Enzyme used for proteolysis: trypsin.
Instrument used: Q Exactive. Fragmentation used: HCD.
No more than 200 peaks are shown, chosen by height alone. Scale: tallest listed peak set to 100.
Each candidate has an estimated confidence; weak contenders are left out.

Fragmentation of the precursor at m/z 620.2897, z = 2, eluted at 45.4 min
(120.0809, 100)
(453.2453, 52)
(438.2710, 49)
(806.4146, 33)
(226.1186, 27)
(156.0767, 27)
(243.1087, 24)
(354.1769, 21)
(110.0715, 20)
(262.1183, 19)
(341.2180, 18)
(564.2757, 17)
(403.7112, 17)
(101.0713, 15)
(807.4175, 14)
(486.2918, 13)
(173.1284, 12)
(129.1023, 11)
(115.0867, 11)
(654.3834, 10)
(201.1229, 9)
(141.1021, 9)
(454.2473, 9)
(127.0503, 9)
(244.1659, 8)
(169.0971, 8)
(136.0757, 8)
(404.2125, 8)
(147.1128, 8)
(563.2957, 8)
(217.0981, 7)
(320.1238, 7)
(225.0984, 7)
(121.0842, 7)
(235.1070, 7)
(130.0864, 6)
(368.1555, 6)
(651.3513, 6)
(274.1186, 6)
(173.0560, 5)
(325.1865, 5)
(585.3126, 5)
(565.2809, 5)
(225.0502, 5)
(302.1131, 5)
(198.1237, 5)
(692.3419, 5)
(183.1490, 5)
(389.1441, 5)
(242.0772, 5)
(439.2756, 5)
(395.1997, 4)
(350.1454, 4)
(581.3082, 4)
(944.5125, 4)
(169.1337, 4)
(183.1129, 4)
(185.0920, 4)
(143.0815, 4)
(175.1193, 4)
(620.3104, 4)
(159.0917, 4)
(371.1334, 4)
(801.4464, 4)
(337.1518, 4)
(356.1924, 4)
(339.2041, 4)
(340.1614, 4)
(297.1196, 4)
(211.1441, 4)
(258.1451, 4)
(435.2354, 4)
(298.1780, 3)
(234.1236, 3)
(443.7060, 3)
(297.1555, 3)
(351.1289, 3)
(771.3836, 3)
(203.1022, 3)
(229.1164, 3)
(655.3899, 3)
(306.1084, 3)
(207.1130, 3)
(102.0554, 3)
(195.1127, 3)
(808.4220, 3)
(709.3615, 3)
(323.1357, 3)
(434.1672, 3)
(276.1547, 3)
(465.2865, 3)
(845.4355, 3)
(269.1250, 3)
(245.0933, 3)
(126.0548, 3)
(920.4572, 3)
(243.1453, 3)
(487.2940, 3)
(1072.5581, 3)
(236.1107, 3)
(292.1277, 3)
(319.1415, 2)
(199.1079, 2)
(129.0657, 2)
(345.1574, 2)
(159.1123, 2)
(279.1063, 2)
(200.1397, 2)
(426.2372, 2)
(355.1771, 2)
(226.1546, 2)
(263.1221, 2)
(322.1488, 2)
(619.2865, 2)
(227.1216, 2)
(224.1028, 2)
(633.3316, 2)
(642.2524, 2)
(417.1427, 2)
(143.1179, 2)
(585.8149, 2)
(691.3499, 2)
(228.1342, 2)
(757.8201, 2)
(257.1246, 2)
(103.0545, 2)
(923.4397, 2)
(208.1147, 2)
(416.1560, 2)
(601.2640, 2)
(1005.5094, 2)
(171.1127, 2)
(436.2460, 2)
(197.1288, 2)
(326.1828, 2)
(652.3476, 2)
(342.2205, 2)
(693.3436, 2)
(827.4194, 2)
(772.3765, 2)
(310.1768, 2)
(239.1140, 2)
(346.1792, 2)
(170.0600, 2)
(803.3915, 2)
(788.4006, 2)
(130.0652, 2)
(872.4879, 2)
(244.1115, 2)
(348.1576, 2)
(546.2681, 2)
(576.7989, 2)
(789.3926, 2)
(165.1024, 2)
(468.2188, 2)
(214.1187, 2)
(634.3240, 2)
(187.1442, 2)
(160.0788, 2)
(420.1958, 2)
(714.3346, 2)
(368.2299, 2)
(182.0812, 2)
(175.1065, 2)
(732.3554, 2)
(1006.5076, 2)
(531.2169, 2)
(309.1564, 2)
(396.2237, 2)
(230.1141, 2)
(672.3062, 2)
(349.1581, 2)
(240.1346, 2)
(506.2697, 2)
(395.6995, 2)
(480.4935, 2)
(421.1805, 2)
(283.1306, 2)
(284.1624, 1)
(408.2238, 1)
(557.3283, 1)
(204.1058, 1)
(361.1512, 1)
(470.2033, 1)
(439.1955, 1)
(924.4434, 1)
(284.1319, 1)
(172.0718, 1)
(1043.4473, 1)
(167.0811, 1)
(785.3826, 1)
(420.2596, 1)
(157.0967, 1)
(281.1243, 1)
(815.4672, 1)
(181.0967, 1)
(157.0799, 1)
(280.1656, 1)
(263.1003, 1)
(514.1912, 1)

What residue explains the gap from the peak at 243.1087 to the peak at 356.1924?
gap=113.0837; residue=leucine or isoleucine (L/I); residue mass=113.0841

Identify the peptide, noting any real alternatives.
GDFNPQQPLSH (near certain)

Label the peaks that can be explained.
immonium F at 120.0809, y4 at 453.2453, y7 at 806.4146, PQ internal at 226.1186, y1 at 156.0767, y2 at 243.1087, PQQ internal at 354.1769, immonium H at 110.0715, FN internal at 262.1183, y5-NH3 at 564.2757, y7++ at 403.7112, immonium Q at 101.0713, y7 isotope at 807.4175, LS-CO internal at 173.1284, LS internal at 201.1229, y4 isotope at 454.2473, y7++ isotope at 404.2125, y5-H2O at 563.2957, b3 at 320.1238, y2-H2O at 225.0984, immonium F isotope at 121.0842, DF-CO internal at 235.1070, b2 at 173.0560, y5-NH3 isotope at 565.2809, b3-H2O at 302.1131, PQ-CO internal at 198.1237, y6-NH3 at 692.3419, PL-CO internal at 183.1490, y7-NH3++ at 395.1997, y5 at 581.3082, LS-H2O internal at 183.1129, y3 at 356.1924, QPL internal at 339.2041, NPQ internal at 340.1614, PL internal at 211.1441, y4-H2O at 435.2354, PLS internal at 298.1780, FN-CO internal at 234.1236, y7 2nd isotope at 808.4220, y6 at 709.3615, b4 at 434.1672, y8 at 920.4572, DF-CO internal isotope at 236.1107, a3 at 292.1277, QPLS internal at 426.2372, PQQ internal isotope at 355.1771, FN internal isotope at 263.1221, PQ internal isotope at 227.1216, b6-NH3 at 642.2524, b4-NH3 at 417.1427, y6-H2O at 691.3499, QQ internal at 257.1246, b4-H2O at 416.1560, y6-NH3 isotope at 693.3436, y6-H2O++ at 346.1792, y7-H2O at 788.4006, y2 isotope at 244.1115, y7-NH3 at 789.3926, NPQQ internal at 468.2188, b5 at 531.2169, y7-NH3++ isotope at 395.6995, y1 isotope at 157.0799, PLS-H2O internal at 280.1656, DF internal at 263.1003, b5-NH3 at 514.1912

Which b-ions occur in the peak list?
b2, b3, b4 and b5.

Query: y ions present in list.
y1, y2, y3, y4, y5, y6, y7 and y8.